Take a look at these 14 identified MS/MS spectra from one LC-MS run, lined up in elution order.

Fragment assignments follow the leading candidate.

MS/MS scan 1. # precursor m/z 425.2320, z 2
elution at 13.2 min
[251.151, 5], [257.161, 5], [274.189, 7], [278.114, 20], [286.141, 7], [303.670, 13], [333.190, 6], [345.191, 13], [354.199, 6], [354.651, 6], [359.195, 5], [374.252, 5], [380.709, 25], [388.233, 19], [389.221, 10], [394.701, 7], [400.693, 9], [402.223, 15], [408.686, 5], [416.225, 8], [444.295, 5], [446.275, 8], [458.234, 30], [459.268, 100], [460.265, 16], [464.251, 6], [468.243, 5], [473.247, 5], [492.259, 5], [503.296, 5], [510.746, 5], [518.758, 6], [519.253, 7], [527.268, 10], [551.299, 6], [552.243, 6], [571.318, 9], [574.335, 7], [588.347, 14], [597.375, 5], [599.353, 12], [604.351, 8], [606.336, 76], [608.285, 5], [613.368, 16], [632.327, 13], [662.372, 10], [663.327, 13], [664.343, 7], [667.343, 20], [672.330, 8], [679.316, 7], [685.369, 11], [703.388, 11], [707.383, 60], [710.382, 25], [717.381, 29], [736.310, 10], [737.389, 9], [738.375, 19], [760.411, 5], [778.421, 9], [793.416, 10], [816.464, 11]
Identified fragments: y2 +VR = 274.189; y3 +N = 388.233; y4 +A = 459.268; y5 +F = 606.336; y5²⁺ = 303.670; y6 +T = 707.383; y6²⁺ = 354.199; y7 +A = 778.421; y2-NH3 = 257.161; y6-H2O²⁺ = 345.191; y7-H2O = 760.411; y7-H2O²⁺ = 380.709; parent-H2O²⁺ = 416.225
Proposed peptides:
* AATFANVR 99%
Precursor error: -1.2 ppm | Explained intensity: 40% | Observed mass: 848.449 Da | Residues the ladder does not order: V7-R8

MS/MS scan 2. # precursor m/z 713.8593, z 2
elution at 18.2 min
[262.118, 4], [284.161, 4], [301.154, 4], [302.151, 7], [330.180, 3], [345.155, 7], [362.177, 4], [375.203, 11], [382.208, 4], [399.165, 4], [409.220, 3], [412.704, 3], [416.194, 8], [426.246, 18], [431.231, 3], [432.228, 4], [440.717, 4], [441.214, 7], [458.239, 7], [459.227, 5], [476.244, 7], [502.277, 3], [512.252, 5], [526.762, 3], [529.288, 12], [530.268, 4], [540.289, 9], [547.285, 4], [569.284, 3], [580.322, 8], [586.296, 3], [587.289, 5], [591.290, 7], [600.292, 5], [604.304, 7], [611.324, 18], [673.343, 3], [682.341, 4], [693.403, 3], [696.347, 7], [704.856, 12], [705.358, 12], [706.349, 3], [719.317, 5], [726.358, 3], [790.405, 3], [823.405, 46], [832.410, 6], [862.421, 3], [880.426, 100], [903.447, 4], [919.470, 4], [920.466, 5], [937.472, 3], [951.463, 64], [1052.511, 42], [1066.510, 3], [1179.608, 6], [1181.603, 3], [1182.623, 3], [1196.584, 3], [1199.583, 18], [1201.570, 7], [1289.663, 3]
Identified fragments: y4 = 426.246; y5 +N = 540.289; y6 +A = 611.324; y7 +D = 726.358; y8 +P = 823.405; y9 +G = 880.426; y9²⁺ = 440.717; y10 +A = 951.463; y11 +T = 1052.511; y11²⁺ = 526.762; y12 +F = 1199.583; y12²⁺ = 600.292; b3 +LNF = 375.203; b4 +T = 476.244; b5 +A = 547.285; b6 +G = 604.304; y4-NH3 = 409.220; y9-H2O = 862.421; y12-H2O²⁺ = 591.290; b4-H2O = 458.239; b4-NH3 = 459.227; b6-H2O = 586.296; b6-NH3 = 587.289; parent-H2O²⁺ = 704.856; int. NF = 262.118; parent-H2O²⁺ iso1 = 705.358
Proposed peptides:
* LNFTAGPDANPGPR 99%
Precursor error: +2.8 ppm | Explained intensity: 71% | Observed mass: 1425.704 Da | Residues the ladder does not order: L1-N2, P11-R14

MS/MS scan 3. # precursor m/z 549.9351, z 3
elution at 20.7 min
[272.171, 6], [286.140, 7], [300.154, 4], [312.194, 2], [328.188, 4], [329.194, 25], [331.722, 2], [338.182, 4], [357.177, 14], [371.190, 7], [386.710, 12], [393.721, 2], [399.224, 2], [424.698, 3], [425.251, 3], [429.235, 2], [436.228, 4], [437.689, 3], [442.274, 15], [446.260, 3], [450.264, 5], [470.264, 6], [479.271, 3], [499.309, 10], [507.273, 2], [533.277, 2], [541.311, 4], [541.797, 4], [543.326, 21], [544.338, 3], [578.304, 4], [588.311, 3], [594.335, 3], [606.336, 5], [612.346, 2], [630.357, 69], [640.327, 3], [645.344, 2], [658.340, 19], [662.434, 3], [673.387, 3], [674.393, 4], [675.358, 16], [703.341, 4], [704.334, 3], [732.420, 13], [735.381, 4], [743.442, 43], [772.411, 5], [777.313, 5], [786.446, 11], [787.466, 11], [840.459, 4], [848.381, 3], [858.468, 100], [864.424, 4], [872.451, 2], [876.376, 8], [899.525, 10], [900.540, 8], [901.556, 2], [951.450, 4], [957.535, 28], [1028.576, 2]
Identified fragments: y4 = 507.273; y5 +A = 578.304; y6 +P = 675.358; y6²⁺ = 338.182; y7 +P = 772.411; y7²⁺ = 386.710; y11²⁺ = 645.344; b7 = 777.313; b8 +V = 876.376
Proposed peptides:
* GDADFRDVPPAFQGR 90%
Precursor error: +2.0 ppm | Explained intensity: 10% | Observed mass: 1646.783 Da | Residues the ladder does not order: G1-D4, F5-D7, F12-R15
Probably mixed in: AAVDLSTLGPR [z=2] - y2 = 272.171; y3 = 329.194; b4 = 357.177; y4 = 442.274; b5 = 470.264; y5 = 543.326; y6 = 630.357; b7 = 658.340; y7 = 743.442; y8 = 858.468; y9 = 957.535; y10 = 1028.576

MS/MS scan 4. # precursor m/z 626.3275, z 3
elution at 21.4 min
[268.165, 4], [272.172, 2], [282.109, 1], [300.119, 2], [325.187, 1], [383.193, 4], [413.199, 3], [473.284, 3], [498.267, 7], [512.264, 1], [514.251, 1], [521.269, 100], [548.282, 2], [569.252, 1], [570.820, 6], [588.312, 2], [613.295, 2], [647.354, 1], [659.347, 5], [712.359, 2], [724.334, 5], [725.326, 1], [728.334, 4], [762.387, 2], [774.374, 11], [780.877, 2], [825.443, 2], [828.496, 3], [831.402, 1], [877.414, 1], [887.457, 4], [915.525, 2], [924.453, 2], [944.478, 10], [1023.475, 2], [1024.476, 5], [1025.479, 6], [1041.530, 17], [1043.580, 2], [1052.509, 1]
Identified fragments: y2 +PR = 272.172; y4 +PE = 498.267; y5 +D = 613.295; y6 +V = 712.359; y7 +I = 825.443; b7 = 728.334; b8²⁺ +P = 413.199; b9 +V = 924.453; b10 +Q = 1052.509
Proposed peptides:
* YAEHAGVPVQIVDPEPR 90%
Precursor error: +6.8 ppm | Explained intensity: 10% | Observed mass: 1875.961 Da | Residues the ladder does not order: Y1-V7, P14-E15, P16-R17

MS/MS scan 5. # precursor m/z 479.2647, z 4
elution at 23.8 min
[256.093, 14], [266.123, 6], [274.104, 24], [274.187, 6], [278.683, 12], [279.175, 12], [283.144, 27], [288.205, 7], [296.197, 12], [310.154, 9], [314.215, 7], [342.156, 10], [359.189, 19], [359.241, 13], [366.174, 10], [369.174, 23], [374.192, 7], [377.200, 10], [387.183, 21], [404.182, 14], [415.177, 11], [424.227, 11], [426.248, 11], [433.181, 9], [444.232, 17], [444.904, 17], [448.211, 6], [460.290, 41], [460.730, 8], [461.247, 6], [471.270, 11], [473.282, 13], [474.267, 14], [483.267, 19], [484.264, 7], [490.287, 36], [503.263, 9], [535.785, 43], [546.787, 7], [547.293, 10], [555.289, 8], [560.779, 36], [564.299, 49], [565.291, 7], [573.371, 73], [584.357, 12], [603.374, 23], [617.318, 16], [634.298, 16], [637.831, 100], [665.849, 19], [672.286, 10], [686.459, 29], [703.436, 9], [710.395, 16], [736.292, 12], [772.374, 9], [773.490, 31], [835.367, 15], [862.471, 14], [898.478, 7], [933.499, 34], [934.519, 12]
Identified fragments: y4 = 426.248; y5 +G = 483.267; y7 +NL = 710.395; y8²⁺ +H = 424.227; y10²⁺ +GT = 503.263; y11²⁺ +D = 560.779; y11³⁺ = 374.192; y12²⁺ +I = 617.318; y13²⁺ +P = 665.849; y13³⁺ = 444.232; b5 = 584.357
Proposed peptides:
* IKGWVPIDGTHNLGPGPR 90%
Precursor error: +1.3 ppm | Explained intensity: 15% | Observed mass: 1913.030 Da | Residues the ladder does not order: I1-V5, G9-T10, N12-L13, P15-R18
Probably mixed in: YFGHAC[+57.0215]VLLETK [z=3] - y3 = 377.200; y4 = 490.287; y5 = 603.374; b6 = 736.292; y7 = 862.471

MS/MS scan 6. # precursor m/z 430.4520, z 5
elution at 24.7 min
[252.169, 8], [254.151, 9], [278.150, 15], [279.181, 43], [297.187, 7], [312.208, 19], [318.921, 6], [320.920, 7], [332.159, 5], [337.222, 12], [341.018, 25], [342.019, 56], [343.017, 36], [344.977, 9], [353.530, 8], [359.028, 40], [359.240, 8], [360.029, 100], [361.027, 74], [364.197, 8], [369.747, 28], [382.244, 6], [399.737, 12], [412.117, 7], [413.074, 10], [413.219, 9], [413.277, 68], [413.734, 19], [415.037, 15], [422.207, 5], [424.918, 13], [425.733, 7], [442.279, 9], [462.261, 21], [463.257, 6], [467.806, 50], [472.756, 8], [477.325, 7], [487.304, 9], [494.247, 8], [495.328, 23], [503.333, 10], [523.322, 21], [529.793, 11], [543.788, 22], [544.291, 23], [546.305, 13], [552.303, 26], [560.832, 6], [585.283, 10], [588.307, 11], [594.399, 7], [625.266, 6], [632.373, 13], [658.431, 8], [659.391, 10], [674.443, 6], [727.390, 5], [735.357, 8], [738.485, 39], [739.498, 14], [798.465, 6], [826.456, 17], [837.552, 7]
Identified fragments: y7 = 738.485; y7²⁺ = 369.747; y8 +V = 837.552; y9²⁺ +P = 467.806; y9³⁺ = 312.208; b6 = 727.390; b6²⁺ = 364.197; b7 +V = 826.456; b7²⁺ = 413.734; b8²⁺ +P = 462.261; b9²⁺ +Y = 543.788; y10-NH3²⁺ = 523.322; a7 = 798.465; int. PVG = 254.151; int. GPVK = 382.244; b9²⁺ iso1 = 544.291
Proposed peptides:
* LKNFSHVPYQPVGPVKLPK 90%
Precursor error: -0.9 ppm | Explained intensity: 26% | Observed mass: 2147.224 Da | Residues the ladder does not order: L1-H6, G13-K19

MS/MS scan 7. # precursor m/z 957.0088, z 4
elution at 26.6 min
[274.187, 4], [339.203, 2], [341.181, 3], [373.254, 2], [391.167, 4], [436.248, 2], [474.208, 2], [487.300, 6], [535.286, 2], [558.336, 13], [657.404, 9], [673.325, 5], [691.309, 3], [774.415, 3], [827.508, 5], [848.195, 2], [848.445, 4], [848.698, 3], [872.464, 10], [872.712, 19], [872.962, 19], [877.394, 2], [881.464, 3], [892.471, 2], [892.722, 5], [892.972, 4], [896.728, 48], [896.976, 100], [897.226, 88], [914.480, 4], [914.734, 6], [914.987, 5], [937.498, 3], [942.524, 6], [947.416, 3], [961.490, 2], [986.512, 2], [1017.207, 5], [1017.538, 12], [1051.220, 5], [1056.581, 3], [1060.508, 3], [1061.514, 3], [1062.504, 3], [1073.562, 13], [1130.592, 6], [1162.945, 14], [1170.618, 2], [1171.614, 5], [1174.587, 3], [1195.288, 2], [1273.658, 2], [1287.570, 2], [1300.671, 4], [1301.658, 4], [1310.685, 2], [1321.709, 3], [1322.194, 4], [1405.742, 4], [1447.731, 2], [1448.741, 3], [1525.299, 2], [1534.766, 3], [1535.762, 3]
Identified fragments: y8 = 986.512; y9 +S = 1073.562; y10 +T = 1174.587; y11 +V = 1273.658; y24²⁺ = 1321.709; y24³⁺ = 881.464; y26²⁺ +PA = 1405.742; y26³⁺ = 937.498; y29²⁺ +PAA = 1525.299; y29³⁺ = 1017.207; y33³⁺ = 1130.592; y34³⁺ +P = 1162.945; y35³⁺ +P = 1195.288; y35⁴⁺ = 896.728; y36⁴⁺ +A = 914.480; b4 = 339.203; b5 +P = 436.248; y35⁴⁺ iso1 = 896.976; y35⁴⁺ iso2 = 897.226; y36⁴⁺ iso1 = 914.734; y36⁴⁺ iso2 = 914.987; y29³⁺ iso1 = 1017.538
Proposed peptides:
* VAAPPPAATPAAPAPAAEKPVEKPGHQVTSPFVGTFYR 90%
Precursor error: +0.3 ppm | Explained intensity: 63% | Observed mass: 3824.006 Da | Residues the ladder does not order: V1-A2, P6-T9, P10-A12, P13-A14, P15-Q27, P31-R38
Probably mixed in: M[+15.9949]SGVTAQGQALSGQSFEDNNGLVANVVR [z=3] - y2 = 274.187; y3 = 373.254; b4 = 391.167; y4 = 487.300; y5 = 558.336; y6 = 657.404; b7 = 691.309; y8 = 827.508; b11 = 1060.508; y11 = 1170.618

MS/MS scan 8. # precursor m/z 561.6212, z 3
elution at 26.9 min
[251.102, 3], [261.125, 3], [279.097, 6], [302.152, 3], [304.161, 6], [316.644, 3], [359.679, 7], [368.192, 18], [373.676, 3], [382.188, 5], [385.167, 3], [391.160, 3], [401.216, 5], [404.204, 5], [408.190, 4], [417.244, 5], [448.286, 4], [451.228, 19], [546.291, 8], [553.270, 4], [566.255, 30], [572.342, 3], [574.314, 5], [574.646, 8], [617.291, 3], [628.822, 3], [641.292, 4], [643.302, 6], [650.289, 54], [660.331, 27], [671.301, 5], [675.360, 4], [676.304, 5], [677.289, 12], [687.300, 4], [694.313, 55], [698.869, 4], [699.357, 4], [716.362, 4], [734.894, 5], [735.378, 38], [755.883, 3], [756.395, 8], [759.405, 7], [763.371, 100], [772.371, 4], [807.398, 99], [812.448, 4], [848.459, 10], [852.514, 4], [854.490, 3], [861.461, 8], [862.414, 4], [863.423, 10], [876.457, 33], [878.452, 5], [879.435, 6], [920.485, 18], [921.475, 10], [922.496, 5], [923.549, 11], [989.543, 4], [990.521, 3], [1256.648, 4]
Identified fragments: y2 +ER = 304.161; y3 +F = 451.228; y4 +D = 566.255; y5 +Q = 694.313; y6 +L = 807.398; y6²⁺ = 404.204; y7 +I = 920.485; y9²⁺ +NI = 574.314; b5 = 650.289; b6 +I = 763.371; b6²⁺ = 382.188; b7 +I = 876.457; b8 +L = 989.543; y5-H2O = 676.304; y5-NH3 = 677.289; b5-H2O²⁺ = 316.644; b6-NH3²⁺ = 373.676; a6 = 735.378; a7 = 848.459; int. QDF = 391.160
Proposed peptides:
* YRESNIILQDFER 99%
Precursor error: -0.4 ppm | Explained intensity: 67% | Observed mass: 1681.842 Da | Residues the ladder does not order: Y1-S4, E12-R13

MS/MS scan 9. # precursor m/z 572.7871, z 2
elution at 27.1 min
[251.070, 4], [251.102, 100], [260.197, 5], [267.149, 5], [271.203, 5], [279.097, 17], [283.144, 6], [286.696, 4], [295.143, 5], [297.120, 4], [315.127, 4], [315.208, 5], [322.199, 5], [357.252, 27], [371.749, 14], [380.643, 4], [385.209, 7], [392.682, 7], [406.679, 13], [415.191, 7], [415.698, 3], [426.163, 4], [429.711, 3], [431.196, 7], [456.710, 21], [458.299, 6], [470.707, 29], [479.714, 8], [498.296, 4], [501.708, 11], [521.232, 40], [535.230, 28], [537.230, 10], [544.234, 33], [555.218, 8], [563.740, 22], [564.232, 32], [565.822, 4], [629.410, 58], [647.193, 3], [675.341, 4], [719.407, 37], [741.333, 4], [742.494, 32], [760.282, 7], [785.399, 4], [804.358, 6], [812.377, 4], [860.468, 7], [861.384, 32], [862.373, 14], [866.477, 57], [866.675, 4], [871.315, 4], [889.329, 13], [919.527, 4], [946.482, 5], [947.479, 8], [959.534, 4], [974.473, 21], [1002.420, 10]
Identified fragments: y2 +LK = 260.197; y3 +P = 357.252; y4 +T = 458.299; y6 +FN = 719.407; y7 +F = 866.477; b2 +DY = 279.097; b3 +F = 426.163; b4-H2O = 555.218; a2 = 251.102
Proposed peptides:
* DYFFNTPLK 99%
Precursor error: -0.4 ppm | Explained intensity: 30% | Observed mass: 1143.560 Da | Residues the ladder does not order: D1-Y2, F4-N5, L8-K9
Probably mixed in: ERFNAGEGIIGGVLKR [z=3] - y6 = 629.410; y7 = 742.494; b7 = 804.358; b8 = 861.384; b9 = 974.473

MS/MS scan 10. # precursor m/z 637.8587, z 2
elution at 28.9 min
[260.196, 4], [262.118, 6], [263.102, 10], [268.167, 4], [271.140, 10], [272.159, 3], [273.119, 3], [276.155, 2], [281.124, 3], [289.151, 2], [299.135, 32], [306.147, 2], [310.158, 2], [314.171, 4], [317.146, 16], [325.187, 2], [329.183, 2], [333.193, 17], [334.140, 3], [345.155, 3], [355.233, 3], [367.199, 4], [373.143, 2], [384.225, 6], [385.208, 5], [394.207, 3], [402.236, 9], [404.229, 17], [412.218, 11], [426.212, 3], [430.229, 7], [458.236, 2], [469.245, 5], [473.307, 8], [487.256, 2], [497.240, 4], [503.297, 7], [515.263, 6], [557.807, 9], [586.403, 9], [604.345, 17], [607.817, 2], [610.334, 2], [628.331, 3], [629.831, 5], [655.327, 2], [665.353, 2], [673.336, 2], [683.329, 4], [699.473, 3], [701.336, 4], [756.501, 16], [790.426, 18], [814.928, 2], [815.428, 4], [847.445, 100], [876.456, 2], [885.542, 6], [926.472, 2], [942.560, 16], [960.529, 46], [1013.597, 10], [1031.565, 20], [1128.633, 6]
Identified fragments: y2 +LK = 260.196; y5 +GGV = 473.307; y7 +II = 699.473; y8 +G = 756.501; y9 +E = 885.542; y10 +G = 942.560; y11 +A = 1013.597; b2 +FN = 262.118
Proposed peptides:
* FNAGEGIIGGVLK 90%
Precursor error: -0.1 ppm | Explained intensity: 12% | Observed mass: 1273.703 Da | Residues the ladder does not order: F1-N2, G9-V11, L12-K13

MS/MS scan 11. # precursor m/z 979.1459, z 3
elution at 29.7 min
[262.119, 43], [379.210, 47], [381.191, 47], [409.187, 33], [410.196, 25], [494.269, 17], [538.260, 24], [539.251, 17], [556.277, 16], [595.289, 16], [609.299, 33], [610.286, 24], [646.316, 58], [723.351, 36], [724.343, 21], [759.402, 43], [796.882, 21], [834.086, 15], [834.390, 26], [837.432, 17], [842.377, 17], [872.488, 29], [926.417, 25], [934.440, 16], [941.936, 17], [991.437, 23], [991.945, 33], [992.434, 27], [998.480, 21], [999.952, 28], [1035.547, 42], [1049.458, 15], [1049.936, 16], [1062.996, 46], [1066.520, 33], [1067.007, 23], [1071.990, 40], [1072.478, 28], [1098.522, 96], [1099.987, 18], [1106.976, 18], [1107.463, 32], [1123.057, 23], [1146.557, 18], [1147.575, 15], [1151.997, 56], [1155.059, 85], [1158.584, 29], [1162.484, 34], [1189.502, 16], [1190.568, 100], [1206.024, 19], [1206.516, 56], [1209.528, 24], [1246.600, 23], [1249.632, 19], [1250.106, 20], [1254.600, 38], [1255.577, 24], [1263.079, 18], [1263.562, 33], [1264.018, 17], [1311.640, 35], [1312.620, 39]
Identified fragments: y6 = 646.316; y7 +I = 759.402; y8 +L = 872.488; y9 +Y = 1035.547; y17²⁺ = 998.480; y18²⁺ +E = 1062.996; y19²⁺ +A = 1098.522; y20²⁺ +L = 1155.059; y21²⁺ +A = 1190.568; y22²⁺ +Q = 1254.600; y23²⁺ +N = 1311.640; b5 = 556.277; y19-CH4SO²⁺ = 1066.520; y20-CH4SO²⁺ = 1123.057; y20-NH3²⁺ = 1146.557; y21-CH4SO²⁺ = 1158.584; b5-H2O = 538.260; b5-NH3 = 539.251; b6-H2O = 609.299; b6-NH3 = 610.286; b17-H2O²⁺ = 941.936
Proposed peptides:
* EALNQALAEEM[+15.9949]ERDANVYLIGEEVGR 90%
Precursor error: +4.4 ppm | Explained intensity: 42% | Observed mass: 2934.416 Da | Residues the ladder does not order: E1-L3, E10-V17, G21-R26

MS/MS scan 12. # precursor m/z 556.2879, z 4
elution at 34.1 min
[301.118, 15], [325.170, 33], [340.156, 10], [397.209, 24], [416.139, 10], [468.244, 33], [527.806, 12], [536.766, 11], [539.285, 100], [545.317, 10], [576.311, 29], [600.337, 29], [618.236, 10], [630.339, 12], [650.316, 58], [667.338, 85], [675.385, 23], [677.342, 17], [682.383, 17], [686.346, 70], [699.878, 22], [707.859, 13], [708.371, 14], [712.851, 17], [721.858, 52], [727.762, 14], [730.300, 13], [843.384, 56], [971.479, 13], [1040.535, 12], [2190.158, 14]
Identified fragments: y3 +SYK = 397.209; y4 +A = 468.244; y5 +A = 539.285; y6 +Q = 667.338; b3 +DGQ = 301.118; b4 +D = 416.139; b7 +KDA = 730.300; b8 +I = 843.384; b9 +K = 971.479; b10²⁺ +T = 536.766; b13²⁺ +ALD = 686.346; b14²⁺ +A = 721.858; y6-NH3 = 650.316; y6-H2O²⁺ = 325.170; b13-H2O²⁺ = 677.342; b14-H2O²⁺ = 712.851
Proposed peptides:
* DGQDKDAIKTALDALQAASYK 99%
Precursor error: -0.1 ppm | Explained intensity: 72% | Observed mass: 2221.122 Da | Residues the ladder does not order: D1-Q3, K5-A7, A11-D13, S19-K21

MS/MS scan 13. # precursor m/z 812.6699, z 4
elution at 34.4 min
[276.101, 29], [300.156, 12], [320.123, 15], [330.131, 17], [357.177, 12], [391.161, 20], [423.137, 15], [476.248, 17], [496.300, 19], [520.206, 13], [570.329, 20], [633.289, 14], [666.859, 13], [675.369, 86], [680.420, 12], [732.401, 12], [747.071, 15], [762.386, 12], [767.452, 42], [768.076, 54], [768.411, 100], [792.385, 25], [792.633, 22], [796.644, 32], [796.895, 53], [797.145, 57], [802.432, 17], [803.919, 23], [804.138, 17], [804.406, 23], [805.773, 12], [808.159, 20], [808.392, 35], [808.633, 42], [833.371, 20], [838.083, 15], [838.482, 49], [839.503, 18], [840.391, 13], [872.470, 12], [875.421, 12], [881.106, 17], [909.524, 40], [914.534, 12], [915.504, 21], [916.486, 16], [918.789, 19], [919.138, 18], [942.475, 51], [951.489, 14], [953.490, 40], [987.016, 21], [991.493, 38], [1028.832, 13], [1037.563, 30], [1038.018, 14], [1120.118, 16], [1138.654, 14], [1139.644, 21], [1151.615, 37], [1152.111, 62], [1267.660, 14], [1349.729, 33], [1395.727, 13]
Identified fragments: y4 = 496.300; y6 +AL = 680.420; y7 +S = 767.452; y9 +AA = 909.524; y14 = 1349.729; y14²⁺ = 675.369; y22²⁺ = 1151.615; y22³⁺ = 768.076; y23³⁺ +L = 805.773; y25³⁺ +AE = 872.470; b3 +AID = 300.156; b4 +G = 357.177; b6 +FE = 633.289; b8 +AE = 833.371; y14-NH3²⁺ = 666.859; int. DGF = 320.123; int. EAE = 330.131; y22³⁺ iso1 = 768.411; y22²⁺ iso1 = 1152.111
Proposed peptides:
* AIDGFEAELPPM[+15.9949]THFILPGGTQAASALHLAR 90%
Precursor error: +0.3 ppm | Explained intensity: 37% | Observed mass: 3246.650 Da | Residues the ladder does not order: A1-D3, F5-E6, A7-E8, P10-L17, P18-Q22, A26-L27, H28-R31

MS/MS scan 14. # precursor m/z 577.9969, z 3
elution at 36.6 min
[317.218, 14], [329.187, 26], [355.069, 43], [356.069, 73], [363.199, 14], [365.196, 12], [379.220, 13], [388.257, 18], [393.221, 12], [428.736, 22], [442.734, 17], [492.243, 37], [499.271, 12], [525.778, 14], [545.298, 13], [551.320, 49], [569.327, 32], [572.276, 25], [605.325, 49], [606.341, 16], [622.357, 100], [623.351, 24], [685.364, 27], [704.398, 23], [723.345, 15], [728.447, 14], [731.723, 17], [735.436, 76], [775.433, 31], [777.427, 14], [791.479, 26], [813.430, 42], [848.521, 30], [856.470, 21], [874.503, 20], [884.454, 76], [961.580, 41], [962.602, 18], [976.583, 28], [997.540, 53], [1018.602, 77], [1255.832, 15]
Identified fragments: y3 +GLK = 317.218; y4 +A = 388.257; y5 +Y = 551.320; y6 +A = 622.357; y7 +L = 735.436; y8 +L = 848.521; y10 +GA = 976.583; b5 = 572.276; b6 +L = 685.364; b8 +AG = 813.430; b9 +A = 884.454; b9²⁺ = 442.734; b10 +L = 997.540; b10²⁺ = 499.271; y6-NH3 = 605.325
Proposed peptides:
* TREQGLAGALLAYAGLK 99%
Precursor error: +0.5 ppm | Explained intensity: 47% | Observed mass: 1730.969 Da | Residues the ladder does not order: T1-G5, G15-K17
Probably mixed in: HGGILQYVLR [z=2] - b4 = 365.196; b6 = 606.341; y6 = 791.479; y8 = 961.580; y9 = 1018.602

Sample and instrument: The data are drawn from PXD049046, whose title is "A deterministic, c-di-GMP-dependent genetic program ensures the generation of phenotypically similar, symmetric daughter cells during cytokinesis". Sample origin: Myxococcus xanthus. Sample conditions: material: cells; treatment: biotin 100 µM and cephalexin 35 µg/ml; time: 4 h; medium: 1% CTT liquid medium; extract: streptavidin enrichment of biotinylated proteins, on-bead tryptic digest. Digestion: trypsin. Mass spectrometer Orbitrap Exploris 480, fragmentation HCD.